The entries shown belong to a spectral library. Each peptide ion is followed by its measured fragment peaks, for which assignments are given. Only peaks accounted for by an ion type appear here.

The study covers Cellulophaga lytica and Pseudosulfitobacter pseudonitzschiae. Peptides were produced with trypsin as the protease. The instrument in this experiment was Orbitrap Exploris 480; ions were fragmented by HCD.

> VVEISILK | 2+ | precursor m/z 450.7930
102.055 : 152 "imm. E"
129.102 : 658 "y1-H2O"
130.086 : 295 "y1-NH3"
147.113 : 684 "y1"
171.149 : 8568 "a2"
173.129 : 222 "int IS-CO"
199.144 : 2737 "b2"
201.124 : 576 "int IS"
215.139 : 213 "int EI-CO"
229.120 : 487 "int VE"
242.186 : 154 "y2-H2O"
243.133 : 332 "int EI"
260.197 : 1692 "y2"
296.195 : 363 "int ISI-H2O"
312.155 : 887 "int EIS-H2O"
314.208 : 465 "int ISI"
328.186 : 366 "b3"
330.167 : 874 "int EIS"
373.281 : 545 "y3"
401.257 : 260 "y7++"
443.251 : 931 "int EISI"
460.313 : 1857 "y4"
573.397 : 2239 "y5"
684.429 : 1282 "y6-H2O"
702.440 : 9999 "y6"
801.508 : 3545 "y7"
Chance of being right: 99%